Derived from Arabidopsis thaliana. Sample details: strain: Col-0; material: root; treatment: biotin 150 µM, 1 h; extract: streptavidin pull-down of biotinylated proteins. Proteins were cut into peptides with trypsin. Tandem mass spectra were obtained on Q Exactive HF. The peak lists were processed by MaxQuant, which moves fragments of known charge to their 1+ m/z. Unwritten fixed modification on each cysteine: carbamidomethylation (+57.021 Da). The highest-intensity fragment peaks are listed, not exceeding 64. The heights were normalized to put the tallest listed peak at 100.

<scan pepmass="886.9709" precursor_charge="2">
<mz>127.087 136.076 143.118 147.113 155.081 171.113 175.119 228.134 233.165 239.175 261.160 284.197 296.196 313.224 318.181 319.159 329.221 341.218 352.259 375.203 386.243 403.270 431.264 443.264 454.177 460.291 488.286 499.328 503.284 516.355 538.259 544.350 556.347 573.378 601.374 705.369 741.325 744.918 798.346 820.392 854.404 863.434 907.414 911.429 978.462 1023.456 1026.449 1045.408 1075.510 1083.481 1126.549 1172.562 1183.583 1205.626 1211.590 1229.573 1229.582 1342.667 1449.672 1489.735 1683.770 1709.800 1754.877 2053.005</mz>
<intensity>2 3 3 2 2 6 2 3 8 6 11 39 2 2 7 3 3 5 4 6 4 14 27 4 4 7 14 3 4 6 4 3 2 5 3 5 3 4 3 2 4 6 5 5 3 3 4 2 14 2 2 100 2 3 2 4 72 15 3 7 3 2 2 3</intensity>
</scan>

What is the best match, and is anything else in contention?
GIIFLGPPASS[Formyl]MAALGDK, 85% or GIIFLGPPAS[Formyl]SMAALGDK, 5%
Localization is not certain.

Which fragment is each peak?
127.087 internal GP-CO, 143.118 a2+, 147.113 y1+, 155.081 internal GP, 171.113 b2+, 233.165 internal IF-CO, 261.160 internal IF, 284.197 b3+, 318.181 internal FLG, 319.159 y3+, 403.270 a4+, 431.264 b4+, 503.284 y5+, 516.355 a5+, 538.259 y11++, 544.350 b5+, 573.378 a6+, 601.374 b6+, 705.369 y7+, 820.392 y8+, 907.414 y9+, 978.462 y10+, 1075.510 y11+, 1172.562 y12+, 1229.582 y13+, 1342.667 y14+, 1489.735 y15+

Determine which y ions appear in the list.
y1, y3, y5, y7, y8, y9, y10, y11, y12, y13, y14 and y15.